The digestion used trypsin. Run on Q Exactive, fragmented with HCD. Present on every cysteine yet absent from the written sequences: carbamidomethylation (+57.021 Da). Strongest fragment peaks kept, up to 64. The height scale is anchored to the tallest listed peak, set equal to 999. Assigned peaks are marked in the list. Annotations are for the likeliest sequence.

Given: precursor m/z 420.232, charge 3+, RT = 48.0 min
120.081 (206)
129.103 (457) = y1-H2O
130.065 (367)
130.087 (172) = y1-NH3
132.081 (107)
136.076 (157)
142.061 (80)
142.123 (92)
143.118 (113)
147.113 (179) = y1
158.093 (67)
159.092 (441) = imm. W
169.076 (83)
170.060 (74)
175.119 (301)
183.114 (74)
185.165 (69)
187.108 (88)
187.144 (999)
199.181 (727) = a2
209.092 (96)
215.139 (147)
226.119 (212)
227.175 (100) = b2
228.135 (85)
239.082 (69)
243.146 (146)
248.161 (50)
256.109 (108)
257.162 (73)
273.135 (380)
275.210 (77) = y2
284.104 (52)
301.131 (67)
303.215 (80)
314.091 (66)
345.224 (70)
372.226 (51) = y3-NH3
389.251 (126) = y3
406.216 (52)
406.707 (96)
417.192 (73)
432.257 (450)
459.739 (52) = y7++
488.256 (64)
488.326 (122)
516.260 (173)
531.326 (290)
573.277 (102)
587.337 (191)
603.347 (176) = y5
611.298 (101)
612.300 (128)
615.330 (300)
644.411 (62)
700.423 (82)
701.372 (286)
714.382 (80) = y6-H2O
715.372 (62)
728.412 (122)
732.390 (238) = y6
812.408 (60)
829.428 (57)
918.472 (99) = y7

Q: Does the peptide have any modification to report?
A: Nope.

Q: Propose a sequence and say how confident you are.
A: LINWEDVNKK
Certainty: 0.99
Other contenders: -

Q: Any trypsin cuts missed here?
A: The count is 1, after K9.

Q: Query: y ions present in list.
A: y1, y2, y3, y5, y6 and y7.

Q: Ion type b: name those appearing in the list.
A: b2.

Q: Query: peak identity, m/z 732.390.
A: The peak at m/z 732.390 is assigned to y6, which represents the last 6 residues (EDVNKK), charge 1+.